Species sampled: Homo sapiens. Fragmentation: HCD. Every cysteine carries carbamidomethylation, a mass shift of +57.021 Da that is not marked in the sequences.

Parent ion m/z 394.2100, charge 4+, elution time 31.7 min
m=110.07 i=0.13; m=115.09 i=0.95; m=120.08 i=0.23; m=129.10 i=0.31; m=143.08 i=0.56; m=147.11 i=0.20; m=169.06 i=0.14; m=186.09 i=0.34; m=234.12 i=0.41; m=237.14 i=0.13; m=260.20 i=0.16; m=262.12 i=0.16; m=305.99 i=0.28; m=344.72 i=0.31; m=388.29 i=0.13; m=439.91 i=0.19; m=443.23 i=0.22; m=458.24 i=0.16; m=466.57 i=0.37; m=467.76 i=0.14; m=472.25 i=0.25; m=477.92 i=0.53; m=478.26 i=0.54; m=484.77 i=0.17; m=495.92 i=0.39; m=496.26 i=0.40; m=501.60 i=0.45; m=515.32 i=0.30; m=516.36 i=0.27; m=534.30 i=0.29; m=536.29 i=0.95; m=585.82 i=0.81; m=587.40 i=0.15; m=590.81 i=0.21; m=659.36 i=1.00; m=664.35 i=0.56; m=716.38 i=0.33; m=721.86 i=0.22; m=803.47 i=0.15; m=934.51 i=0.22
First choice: AANFVHMDTAQKKL
Confidence: 99%
Modified residues: none; Molecular formula: C69H112N20O20S; Monoisotopic mass: 1572.8082 Da; Intensity explained: 68%; Bonds covered: 12 of 13; Protein match: Calcium/calmodulin-dependent protein kinase type IV (CAMK4, Q16566); Position in protein: 304-317; Taxon: Homo sapiens; Measured neutral mass: 1572.811 Da; Order not fixed by the main ion series: T9-A10
Peaks accounted for: {"y11^2": 659.36, "a2": 115.09, "y9^2": 536.29, "y10^2": 585.82, "b2": 143.08, "y12^3 iso1": 478.26, "y12^3": 477.92, "y13^3": 501.60, "internal-NF-CO": 234.12, "internal-AN": 186.09, "y12^2": 716.38, "y6^2": 344.72, "y4": 516.36, "imm F": 120.08, "b13^2": 721.86, "y8": 934.51, "y11^3": 439.91, "internal-NF": 262.12, "y2": 260.20, "y7": 803.47, "y8^2": 467.76, "imm H": 110.07, "internal-VH": 237.14, "y3": 388.29}